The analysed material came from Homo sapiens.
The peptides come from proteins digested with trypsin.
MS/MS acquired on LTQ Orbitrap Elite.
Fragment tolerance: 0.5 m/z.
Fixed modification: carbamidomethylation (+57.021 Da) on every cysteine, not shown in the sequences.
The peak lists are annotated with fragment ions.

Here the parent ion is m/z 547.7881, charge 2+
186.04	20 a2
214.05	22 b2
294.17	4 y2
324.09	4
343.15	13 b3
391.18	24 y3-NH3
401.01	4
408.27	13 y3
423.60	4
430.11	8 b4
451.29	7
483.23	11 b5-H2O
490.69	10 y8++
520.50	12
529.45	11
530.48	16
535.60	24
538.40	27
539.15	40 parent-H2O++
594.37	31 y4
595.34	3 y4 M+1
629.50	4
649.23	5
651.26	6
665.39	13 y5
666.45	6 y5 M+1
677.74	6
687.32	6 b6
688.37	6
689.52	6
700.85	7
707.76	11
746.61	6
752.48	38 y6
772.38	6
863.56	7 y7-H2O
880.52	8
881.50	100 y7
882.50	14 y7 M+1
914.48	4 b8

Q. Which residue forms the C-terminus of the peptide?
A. Arginine, written R.

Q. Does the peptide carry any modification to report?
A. Yes, this peptide has a heavy SILAC label on R9.

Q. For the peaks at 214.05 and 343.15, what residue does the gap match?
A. The distance between the peaks is 129.10, which fits the residue mass of glutamate (E), 129.04.

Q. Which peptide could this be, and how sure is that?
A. NVESAWNIR(+6)
Reliability: 99%